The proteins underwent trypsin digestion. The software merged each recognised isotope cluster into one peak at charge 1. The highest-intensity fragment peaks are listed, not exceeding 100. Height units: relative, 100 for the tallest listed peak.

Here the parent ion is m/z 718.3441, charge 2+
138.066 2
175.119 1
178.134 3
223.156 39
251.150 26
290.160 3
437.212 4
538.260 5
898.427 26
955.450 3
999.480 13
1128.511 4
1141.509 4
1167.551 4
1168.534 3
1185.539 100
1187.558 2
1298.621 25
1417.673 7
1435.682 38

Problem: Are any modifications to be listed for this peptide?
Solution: Negative.

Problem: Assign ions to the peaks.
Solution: y1 +R at 175.119, y8 at 898.427, y9 +T at 999.480, y10 +E at 1128.511, y11 +G at 1185.539, y12 +I at 1298.621, b2 +HI at 251.150, b4 +GE at 437.212, b5 +T at 538.260, b3-H2O at 290.160, a2 at 223.156, p at 1435.682

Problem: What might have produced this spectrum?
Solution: HIGETPSYSTTSR, probability 0.99

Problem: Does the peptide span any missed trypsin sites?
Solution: None present.

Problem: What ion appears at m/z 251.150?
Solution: Ion b2 is the peak at m/z 251.150: the first 2 residues (HI), charge 1+.

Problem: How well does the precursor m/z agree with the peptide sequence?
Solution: Calc. m/z 718.3442, error -0.2 ppm.

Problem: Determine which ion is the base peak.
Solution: m/z 1185.539 is labelled y11, which refers to the last 11 residues (GETPSYSTTSR), charge 1+.